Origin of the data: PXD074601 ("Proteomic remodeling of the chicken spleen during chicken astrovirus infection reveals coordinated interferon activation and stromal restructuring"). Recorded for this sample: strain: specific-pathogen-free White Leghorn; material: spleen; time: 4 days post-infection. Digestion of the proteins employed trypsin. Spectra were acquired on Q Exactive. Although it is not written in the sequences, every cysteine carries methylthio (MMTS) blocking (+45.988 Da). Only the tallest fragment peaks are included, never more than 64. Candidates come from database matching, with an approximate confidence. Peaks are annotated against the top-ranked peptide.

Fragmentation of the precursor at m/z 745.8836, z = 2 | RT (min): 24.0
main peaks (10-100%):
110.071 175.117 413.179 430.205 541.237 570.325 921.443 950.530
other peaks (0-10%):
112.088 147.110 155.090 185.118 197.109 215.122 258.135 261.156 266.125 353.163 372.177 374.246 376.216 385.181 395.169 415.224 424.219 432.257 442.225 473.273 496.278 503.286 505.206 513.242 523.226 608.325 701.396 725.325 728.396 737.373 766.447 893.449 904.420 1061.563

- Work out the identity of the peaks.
  m/z 147.110: y1
m/z 376.216: y3
m/z 473.273: y4
m/z 570.325: y5
m/z 766.447: y7
m/z 950.530: y9
m/z 608.325: y11++
m/z 413.179: b4
m/z 541.237: b5
m/z 725.325: b7
m/z 921.443: b9
m/z 1061.563: y10-NH3
m/z 395.169: b4-H2O
m/z 523.226: b5-H2O
m/z 904.420: b9-NH3
m/z 385.181: a4
m/z 513.242: a5
m/z 893.449: a9
m/z 737.373: p-NH3++
m/z 266.125: internal HQ
m/z 424.219: internal PPTQ
m/z 110.071: imm(H)

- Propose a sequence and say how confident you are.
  {"STSHQPSPVPPTQK": "very high"}

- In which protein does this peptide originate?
  Elongation factor 1-delta (EEF1D, A0A8V0Y744), residues 573 to 586.

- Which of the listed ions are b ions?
  b4, b5, b7 and b9.